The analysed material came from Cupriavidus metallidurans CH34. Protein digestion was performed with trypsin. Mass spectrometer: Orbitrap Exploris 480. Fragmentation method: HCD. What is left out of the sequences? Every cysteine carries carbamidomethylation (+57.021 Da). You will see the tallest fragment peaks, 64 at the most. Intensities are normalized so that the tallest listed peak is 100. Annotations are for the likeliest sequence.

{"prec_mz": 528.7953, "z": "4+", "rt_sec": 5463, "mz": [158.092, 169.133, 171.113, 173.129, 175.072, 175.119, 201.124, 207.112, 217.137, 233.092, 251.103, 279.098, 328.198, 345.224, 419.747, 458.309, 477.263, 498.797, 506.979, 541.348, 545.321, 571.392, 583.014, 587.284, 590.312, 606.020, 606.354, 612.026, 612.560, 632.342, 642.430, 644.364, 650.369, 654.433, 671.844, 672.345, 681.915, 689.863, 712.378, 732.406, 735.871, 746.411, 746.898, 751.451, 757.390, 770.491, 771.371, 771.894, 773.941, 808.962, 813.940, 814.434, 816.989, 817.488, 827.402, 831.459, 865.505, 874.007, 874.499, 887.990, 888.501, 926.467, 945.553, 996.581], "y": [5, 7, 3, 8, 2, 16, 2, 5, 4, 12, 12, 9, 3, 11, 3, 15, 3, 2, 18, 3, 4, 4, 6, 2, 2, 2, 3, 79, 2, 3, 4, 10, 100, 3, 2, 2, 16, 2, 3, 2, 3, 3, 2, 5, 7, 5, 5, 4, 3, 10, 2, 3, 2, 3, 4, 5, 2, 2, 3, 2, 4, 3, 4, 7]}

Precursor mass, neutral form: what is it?
A neutral mass of 2111.152 Da follows from (m/z − 1.00728) × 4.

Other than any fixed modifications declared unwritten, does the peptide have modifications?
No modification to report.

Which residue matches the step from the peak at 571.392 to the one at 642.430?
Between the peaks lies a gap of 71.038, matching alanine (A), for which the residue mass is 71.037.

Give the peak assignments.
175.119 -> y1, 345.224 -> y3, 458.309 -> y4, 571.392 -> y5, 642.430 -> y6, 770.491 -> y7, 996.581 -> y9, 498.797 -> y9^2, 681.915 -> y12^2, 506.979 -> y13^3, 545.321 -> y14^3, 583.014 -> y15^3, 612.026 -> y16^3, 650.369 -> y17^3, 279.098 -> b2, 671.844 -> b11^2, 735.871 -> b12^2, 158.092 -> y1-17, 328.198 -> y3-17, 751.451 -> y13-17^2, 808.962 -> y14-17^2, 865.505 -> y15-17^2, 251.103 -> a2, 171.113 -> int LG, 173.129 -> int SL-28, 201.124 -> int SL, 672.345 -> b11^2 isotope

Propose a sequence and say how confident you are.
YDSLDRPLRPEQAILGLR
Confidence: high
Competing matches: nothing close

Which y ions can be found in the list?
y1, y3, y4, y5, y6, y7, y9, y12, y13, y14, y15, y16 and y17.